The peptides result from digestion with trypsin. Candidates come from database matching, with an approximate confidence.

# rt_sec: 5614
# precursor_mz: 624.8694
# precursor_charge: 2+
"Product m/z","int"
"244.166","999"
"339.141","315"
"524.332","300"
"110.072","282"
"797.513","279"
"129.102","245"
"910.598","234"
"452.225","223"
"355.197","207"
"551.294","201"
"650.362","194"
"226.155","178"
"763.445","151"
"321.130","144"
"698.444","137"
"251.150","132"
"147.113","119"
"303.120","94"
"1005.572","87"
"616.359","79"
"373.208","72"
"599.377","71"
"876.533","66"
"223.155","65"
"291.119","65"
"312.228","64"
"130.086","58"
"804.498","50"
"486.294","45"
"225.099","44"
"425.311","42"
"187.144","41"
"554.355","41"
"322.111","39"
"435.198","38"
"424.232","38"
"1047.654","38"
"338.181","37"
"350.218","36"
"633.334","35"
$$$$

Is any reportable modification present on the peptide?
Nope.

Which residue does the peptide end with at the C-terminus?
The residue is lysine (K).

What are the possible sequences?
NSHLVVLIEPK [0.99]

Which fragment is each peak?
y1+	147.113
y2+	244.166
y3+	373.208
y4+	486.294
y5+	599.377
y6+	698.444
y7+	797.513
y8+	910.598
y9+	1047.654
y9++	524.332
b3+	339.141
b4+	452.225
b5+	551.294
b6+	650.362
b7+	763.445
b8+	876.533
b9+	1005.572
y1-H2O+	129.102
y1-NH3+	130.086
y2-H2O+	226.155
y3-H2O+	355.197
b3-H2O+	321.130
b3-NH3+	322.111
b4-NH3+	435.198
b6-NH3+	633.334
a4+	424.232
precursor-NH3++	616.359
int HL-CO	223.155
int SH	225.099
int HL	251.150
int LVV	312.228
int SHL	338.181
int HLV	350.218
int LVVL	425.311
imm(H)	110.072

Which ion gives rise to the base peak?
The peak at m/z 244.166 is the ion y2+, which here means the last 2 residues (PK), charge 1+.

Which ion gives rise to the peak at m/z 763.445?
The peak at m/z 763.445 belongs to b7+, i.e. the first 7 residues (NSHLVVL), charge 1+.

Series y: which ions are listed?
y1, y2, y3, y4, y5, y6, y7, y8 and y9.

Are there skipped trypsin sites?
No.